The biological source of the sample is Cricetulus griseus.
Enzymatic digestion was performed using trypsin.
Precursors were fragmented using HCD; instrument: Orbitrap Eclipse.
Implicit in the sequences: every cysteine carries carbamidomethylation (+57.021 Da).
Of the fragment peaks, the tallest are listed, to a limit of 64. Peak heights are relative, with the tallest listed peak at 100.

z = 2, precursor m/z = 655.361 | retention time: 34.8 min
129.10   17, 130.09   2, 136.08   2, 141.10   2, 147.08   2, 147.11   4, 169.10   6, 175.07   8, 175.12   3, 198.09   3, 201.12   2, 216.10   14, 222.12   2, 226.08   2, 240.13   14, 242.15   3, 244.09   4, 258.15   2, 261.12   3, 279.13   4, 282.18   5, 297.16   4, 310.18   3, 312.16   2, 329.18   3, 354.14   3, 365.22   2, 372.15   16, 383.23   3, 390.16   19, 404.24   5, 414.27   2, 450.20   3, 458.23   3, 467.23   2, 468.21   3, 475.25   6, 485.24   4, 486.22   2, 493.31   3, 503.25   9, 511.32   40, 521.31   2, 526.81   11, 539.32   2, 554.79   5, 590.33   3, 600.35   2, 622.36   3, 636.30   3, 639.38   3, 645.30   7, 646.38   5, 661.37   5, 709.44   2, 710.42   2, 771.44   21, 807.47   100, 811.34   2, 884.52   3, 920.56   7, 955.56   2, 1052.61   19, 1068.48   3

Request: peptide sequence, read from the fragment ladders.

Precursor (2+) at m/z 655.361: neutral mass 1308.707 Da.

y fragments, read from the C-terminus, starting with one water and one proton (19.018):
y1 147.11: +128.09 = K
y? 414.27: +267.16 = residues not identified by this step
y? 511.32: +97.05 = P
y? 639.38: +128.06 = Q
y? 710.42: +71.04 = A
y? 807.47: +97.05 = P
y? 920.56: +113.09 = L/I
Final y -> MH+: 389.15 = residues not identified by this step

The b ladder begins at 1.007 (a proton) and is read from the N-terminus:
b2 175.07: +174.06 = maybe S + S
b4 390.16: +215.09 = a gap consistent with N + T, or Q + S
b5 503.25: +113.09 = L/I

From these steps alone: [174.06 Da][215.09 Da]LPAQP[267.16 Da]K. L stands for leucine or isoleucine, which have the same mass.

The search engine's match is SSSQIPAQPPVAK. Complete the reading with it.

SS accounts for the 174.06 gap (calc. 174.064).
SQ accounts for the 215.09 gap (calc. 215.091).
PVA accounts for the 267.16 gap (calc. 267.158).
Peptide mass: 1308.704 Da (calculated).

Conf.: confident
Peak assignments:
mz,ion
807.47,y8
511.32,y5
390.16,b4
129.10,y1-18
372.15,b4-18
216.10,internal SQ
503.25,b5
175.07,b2
920.56,y9
475.25,a5
169.10,internal PA
282.18,internal IPA
404.24,y8^2
297.16,internal PAQ
147.11,y1
244.09,b3-18
485.24,b5-18
198.09,internal SQ-18
329.18,internal SQI
242.15,internal QI
590.33,internal PAQPPV
622.36,y6-17
639.38,y6
710.42,y7
414.27,y4
486.22,b5-17
201.12,y2-17
365.22,internal PPVA
141.10,internal PA-28
147.08,a2
130.09,y1-17